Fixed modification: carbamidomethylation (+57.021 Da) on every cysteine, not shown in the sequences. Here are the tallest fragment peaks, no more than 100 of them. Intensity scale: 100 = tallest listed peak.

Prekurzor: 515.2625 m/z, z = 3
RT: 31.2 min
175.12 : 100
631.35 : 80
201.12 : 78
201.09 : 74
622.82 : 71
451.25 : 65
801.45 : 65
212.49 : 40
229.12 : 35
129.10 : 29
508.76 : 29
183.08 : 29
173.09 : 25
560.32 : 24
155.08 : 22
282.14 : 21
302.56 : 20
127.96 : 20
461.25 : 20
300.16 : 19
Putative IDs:
#1 EAVVEDTPGVTRDR - 0.90
Modifications: none
Calculated mass: 1542.7638 Da
Precursor error: +1.2 ppm
Cleavages seen: 5 of 13
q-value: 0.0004
Measured neutral mass: 1542.766 Da
Stretches of unproven order: E1-A2, V4-E5, T7-D13
Matched peaks:
y1: 175.12
y8 2+: 451.25
y9 2+: 508.76
y11 2+: 622.82
b2: 201.09
b3: 300.16
b2-H2O: 183.08
b3-H2O: 282.14
a2: 173.09
internal-PG: 155.08
internal-VT: 201.12
internal-VE: 229.12

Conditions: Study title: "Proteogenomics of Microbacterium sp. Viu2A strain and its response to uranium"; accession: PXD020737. The biological source of the sample is Microbacterium sp. Experimental condition: strain: Viu2A. The proteins were cleaved with trypsin. Run on Q Exactive HF.